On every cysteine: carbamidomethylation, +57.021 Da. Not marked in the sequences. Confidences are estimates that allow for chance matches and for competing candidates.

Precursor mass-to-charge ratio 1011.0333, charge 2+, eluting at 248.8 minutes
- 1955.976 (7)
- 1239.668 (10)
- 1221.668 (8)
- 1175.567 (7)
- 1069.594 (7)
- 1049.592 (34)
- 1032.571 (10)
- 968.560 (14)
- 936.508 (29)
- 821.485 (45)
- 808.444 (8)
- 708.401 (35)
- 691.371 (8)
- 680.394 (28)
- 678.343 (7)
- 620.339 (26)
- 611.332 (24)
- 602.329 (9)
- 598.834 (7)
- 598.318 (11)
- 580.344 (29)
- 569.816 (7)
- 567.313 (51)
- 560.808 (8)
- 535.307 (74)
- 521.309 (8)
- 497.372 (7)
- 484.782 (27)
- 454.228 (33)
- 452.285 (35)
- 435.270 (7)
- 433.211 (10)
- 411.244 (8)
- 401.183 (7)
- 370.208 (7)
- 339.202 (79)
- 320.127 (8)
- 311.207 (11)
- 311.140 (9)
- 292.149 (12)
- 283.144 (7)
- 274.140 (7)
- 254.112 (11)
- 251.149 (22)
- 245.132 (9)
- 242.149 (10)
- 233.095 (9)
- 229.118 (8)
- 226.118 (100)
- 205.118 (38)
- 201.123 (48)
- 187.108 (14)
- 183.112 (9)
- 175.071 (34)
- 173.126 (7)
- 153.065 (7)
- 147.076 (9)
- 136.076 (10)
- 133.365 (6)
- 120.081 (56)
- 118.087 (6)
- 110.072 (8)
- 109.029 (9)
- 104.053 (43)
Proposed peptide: DIPQILQQIFTSTMLSSV 99%
Modifications: none | Matched intensity: 50% | Measured neutral mass: 2020.052 Da | Order taken from the database: D1-I2, P3-Q4, F10-L15
Fragment ions: 339.202 = int(IPQ), 120.081 = imm(F), 567.313 = b_5, 201.123 = a_2, 104.053 = imm(M), 205.118 = y_2, 452.285 = int(IPQI), 708.401 = int(PQILQQ), 1049.592 = b_9, 454.228 = b_4, 936.508 = b_8, 580.344 = int(PQILQ), 680.394 = b_6, 187.108 = y_2-H2O, 292.149 = y_3, 433.211 = int(STML), 1032.571 = b_9-NH3, 808.444 = b_7, 229.118 = b_2, 320.127 = int(STM), 274.140 = y_3-H2O, 370.208 = int(LQQ), 118.087 = y_1

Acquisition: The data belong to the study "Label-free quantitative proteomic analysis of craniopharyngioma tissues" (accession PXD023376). The specimen is from Homo sapiens. Label-free proteomic comparison of the two craniopharyngioma subtypes, adamantinomatous (ACP) and papillary (PCP), using frozen tumor tissue. Six ACP and six PCP tumors were each analysed by single-run LC-MS/MS to find subtype-associated protein changes. Protease for the digest: trypsin. Measured on Q Exactive Plus (HCD).